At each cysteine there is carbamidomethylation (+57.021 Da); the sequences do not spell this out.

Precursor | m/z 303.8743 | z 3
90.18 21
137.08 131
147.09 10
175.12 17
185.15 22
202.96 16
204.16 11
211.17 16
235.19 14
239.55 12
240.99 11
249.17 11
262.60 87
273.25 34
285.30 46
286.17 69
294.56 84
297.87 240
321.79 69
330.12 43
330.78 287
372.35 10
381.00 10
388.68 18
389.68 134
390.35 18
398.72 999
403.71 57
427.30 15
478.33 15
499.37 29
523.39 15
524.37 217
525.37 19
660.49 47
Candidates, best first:
#1 LK(+8.01)K(+8.01)PELR(+10.01) (very high, 99%)
Modified residues: a heavy SILAC label on K2, a heavy SILAC label on K3 and a heavy SILAC label on R7 | Formula: C22[13C]18H74N4[15N]8O10 | Monoisotopic mass: 908.6018 Da | Intensity explained: 66% | Bond coverage: 4 of 6 | Source protein: Uncharacterized protein (NWMN_1190, A0A0H3K7T8) | Species: Staphylococcus aureus
Fragment annotation: 185.15 = y1; 524.37 = y4; 262.60 = y4++; 660.49 = y5; 330.78 = y5++; 398.72 = y6++; 321.79 = y5-H2O++; 389.68 = y6-H2O++; 525.37 = y4 M+1

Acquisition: The sample analysed here came from Staphylococcus aureus subsp. aureus str. Newman. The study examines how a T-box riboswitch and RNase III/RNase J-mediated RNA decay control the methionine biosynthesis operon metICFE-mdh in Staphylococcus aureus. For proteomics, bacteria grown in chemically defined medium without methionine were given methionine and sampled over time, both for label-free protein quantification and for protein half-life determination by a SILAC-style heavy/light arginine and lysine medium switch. Recorded for this sample: strain: Newman; material: cells; medium: chemically defined medium without methionine; treatment: methionine addition after methionine deprivation; dose: 10 mM methionine. Digestion of the proteins employed trypsin. Fragment m/z values are accurate only to about 0.5.